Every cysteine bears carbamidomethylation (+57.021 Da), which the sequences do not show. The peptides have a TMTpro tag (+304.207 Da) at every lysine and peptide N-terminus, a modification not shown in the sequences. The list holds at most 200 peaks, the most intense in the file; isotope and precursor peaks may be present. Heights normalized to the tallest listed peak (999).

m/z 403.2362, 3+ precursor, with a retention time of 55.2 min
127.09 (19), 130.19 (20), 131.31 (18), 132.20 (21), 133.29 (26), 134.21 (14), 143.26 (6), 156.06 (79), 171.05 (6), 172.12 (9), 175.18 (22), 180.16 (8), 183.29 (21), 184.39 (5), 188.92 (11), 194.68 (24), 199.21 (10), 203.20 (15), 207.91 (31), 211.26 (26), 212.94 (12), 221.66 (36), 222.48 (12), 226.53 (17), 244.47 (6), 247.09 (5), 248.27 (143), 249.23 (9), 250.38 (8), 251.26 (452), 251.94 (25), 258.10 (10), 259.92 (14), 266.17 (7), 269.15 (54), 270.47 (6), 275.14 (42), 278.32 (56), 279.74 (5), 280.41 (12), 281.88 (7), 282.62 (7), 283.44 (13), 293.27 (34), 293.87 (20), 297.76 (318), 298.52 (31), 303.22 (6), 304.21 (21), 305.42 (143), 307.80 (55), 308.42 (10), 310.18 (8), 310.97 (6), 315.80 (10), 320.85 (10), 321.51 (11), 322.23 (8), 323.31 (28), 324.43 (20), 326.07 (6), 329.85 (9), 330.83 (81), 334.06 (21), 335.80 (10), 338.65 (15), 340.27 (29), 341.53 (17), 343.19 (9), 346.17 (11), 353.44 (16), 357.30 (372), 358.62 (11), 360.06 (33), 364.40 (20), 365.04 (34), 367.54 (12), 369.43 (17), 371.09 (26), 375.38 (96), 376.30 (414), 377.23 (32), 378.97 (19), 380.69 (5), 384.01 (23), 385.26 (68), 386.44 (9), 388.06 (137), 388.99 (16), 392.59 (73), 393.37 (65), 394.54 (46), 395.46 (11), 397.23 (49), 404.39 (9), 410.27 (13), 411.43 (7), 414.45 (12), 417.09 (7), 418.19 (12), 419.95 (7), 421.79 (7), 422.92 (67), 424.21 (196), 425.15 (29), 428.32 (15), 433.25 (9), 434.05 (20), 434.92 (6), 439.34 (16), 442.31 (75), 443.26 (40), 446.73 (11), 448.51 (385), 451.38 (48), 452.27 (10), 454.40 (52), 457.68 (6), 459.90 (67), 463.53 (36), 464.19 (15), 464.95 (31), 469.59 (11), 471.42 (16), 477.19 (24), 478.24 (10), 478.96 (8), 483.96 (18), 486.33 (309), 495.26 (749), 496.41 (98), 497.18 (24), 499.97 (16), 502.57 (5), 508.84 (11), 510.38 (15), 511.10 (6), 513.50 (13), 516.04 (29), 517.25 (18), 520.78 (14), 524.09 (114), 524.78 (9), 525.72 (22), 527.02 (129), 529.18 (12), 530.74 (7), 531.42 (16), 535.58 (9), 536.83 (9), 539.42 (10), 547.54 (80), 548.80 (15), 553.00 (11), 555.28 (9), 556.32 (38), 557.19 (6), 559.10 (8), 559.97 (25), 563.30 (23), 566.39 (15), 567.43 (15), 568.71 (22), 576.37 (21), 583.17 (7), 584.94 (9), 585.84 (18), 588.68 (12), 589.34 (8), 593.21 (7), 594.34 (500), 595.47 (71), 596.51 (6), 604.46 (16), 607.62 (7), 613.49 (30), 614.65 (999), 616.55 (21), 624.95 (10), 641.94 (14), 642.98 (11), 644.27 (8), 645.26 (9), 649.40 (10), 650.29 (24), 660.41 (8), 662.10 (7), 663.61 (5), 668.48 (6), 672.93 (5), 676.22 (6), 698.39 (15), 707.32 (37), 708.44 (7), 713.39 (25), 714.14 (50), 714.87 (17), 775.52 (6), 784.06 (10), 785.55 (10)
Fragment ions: y1 at 156.06, y4^2+ at 248.27, b2^2+ at 251.26, y2 at 293.27, y5^2+ at 297.76, b4^2+ at 357.30, a1 at 376.30, y3 at 424.21, y3 M+1 at 425.15, y4 at 495.26, y4 M+1 at 496.41, b7^2+ at 527.02, y5 at 594.34, y5 M+1 at 595.47, y6 at 707.32, y6 M+1 at 708.44
Sequence: VPLVAMHH
Est. probability: 99%
Formula: C49[13C]7H91N13[15N]2O12S | Calculated monoisotopic mass: 1206.6868 Da | Precursor mass error: -0.0 ppm | Cleavages seen: 6 of 7 | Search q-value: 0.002 | Measured neutral mass: 1206.687 Da | Order not shown by the fragments: V1-P2

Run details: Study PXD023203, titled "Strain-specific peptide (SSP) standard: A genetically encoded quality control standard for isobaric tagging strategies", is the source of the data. Sample species: Mus musculus. Conditions of this sample: material: liver; mixed channels: liver from 8 mouse strains (129S1/SvImJ, A/J, C57BL/6J, CAST/EiJ, NOD/ShiLtJ, NZO/HlLtJ, PWK/PhJ, WSB/EiJ). Proteins were proteolysed with trypsin. Peptides were fragmented with CID and the spectra were recorded on Orbitrap Eclipse. Fragment m/z values are accurate only to about 0.5.